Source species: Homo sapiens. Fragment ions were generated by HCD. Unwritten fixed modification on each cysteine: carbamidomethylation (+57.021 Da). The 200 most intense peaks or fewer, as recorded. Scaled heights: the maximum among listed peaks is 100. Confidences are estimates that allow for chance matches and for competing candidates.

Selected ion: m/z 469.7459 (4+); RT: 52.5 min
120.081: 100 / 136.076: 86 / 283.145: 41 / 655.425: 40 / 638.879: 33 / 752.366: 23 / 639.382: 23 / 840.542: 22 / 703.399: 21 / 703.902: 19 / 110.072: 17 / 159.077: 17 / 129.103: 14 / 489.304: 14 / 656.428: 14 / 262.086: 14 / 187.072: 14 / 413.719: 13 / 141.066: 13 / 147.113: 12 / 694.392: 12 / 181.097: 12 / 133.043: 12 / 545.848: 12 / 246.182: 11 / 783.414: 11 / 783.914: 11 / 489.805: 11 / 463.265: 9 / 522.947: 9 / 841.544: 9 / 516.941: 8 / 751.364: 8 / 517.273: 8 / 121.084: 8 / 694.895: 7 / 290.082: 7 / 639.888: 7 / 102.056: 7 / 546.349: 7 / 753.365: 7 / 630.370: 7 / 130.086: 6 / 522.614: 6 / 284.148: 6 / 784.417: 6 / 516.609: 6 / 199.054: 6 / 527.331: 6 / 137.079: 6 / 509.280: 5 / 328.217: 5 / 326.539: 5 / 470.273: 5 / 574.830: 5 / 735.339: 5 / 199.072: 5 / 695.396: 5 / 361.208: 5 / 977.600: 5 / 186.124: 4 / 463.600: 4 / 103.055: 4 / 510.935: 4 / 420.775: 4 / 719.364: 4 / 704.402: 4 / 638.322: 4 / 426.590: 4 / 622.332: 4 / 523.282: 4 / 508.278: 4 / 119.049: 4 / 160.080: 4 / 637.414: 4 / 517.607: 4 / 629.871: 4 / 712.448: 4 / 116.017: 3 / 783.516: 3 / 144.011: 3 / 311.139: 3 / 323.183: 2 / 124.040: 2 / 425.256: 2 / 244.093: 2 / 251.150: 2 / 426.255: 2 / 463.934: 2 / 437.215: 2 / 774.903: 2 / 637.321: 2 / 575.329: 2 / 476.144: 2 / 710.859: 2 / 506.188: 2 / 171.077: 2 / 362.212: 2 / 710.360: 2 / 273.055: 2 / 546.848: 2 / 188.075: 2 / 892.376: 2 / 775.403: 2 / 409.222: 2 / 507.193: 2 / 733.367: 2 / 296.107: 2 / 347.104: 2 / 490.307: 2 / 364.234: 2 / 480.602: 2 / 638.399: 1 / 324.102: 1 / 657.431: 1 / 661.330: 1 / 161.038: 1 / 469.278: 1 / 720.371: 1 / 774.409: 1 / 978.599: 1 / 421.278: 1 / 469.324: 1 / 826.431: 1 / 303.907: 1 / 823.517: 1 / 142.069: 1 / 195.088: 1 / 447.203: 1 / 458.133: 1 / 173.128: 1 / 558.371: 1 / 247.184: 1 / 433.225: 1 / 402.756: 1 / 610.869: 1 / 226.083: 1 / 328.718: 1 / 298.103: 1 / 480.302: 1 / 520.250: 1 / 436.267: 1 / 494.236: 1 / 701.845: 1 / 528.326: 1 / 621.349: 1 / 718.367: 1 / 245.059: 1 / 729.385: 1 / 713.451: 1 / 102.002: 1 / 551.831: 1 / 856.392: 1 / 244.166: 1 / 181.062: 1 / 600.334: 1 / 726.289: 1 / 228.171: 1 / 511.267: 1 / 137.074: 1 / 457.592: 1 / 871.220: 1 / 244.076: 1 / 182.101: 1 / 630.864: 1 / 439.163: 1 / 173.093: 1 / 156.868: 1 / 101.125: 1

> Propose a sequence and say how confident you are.
#1 FYCEGELHGKPVRGVK: very high

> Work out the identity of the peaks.
immonium F: 120.081
immonium Y: 136.076
a2+: 283.145
y6+: 655.425
y12++: 638.879
y12++ iso1: 639.382
y8+: 840.542
y13++: 703.399
y13++ iso1: 703.902
immonium H: 110.072
int. EG-CO: 159.077
y1-H2O+: 129.103
y9++: 489.304
y6+ iso1: 656.428
int. CE-CO: 262.086
int. EG: 187.072
y1+: 147.113
y13-H2O++: 694.392
immonium C(cam): 133.043
y10++: 545.848
y2+: 246.182
y14++: 783.414
y14++ iso1: 783.914
y9++ iso1: 489.805
y14+++ iso1: 522.947
y8+ iso1: 841.544
immonium F iso1: 121.084
y13-H2O++ iso1: 694.895
int. CE: 290.082
y12++ iso2: 639.888
immonium E: 102.056
y10++ iso1: 546.349
y12-NH3++: 630.370
y1-NH3+: 130.086
y14+++: 522.614
a2+ iso1: 284.148
y14++ iso2: 784.417
immonium Y iso1: 137.079
y6++: 328.217
y9+++: 326.539
y13-H2O++ iso2: 695.396
y9+: 977.600
int. GK: 186.124
y8++: 420.775
y13++ iso2: 704.402
y14+++ iso2: 523.282
int. EG-CO iso1: 160.080
y12-H2O++: 629.871
y7+: 783.516
b2+: 311.139
int. HGK: 323.183
int. LH: 251.150
int. GELH: 437.215
y14-NH3++: 774.903
int. CEGE: 476.144
y10++ iso2: 546.848
int. EG iso1: 188.075
y14-NH3++ iso1: 775.403
int. YC-CO: 296.107
int. CEG: 347.104
y9++ iso2: 490.307
y10+++: 364.234
y6-NH3+: 638.399
int. YC: 324.102
y6+ iso2: 657.431
y14-H2O++: 774.409
y9+ iso1: 978.599
y8++ iso1: 421.278
y8-NH3+: 823.517
int. HG: 195.088
y5+: 558.371
y2+ iso1: 247.184
y6++ iso1: 328.718
int. LHGK: 436.267
y2-H2O+: 228.171

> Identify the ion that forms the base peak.
Ion: immonium F. m/z: 120.081. Corresponds to the immonium ion of phenylalanine.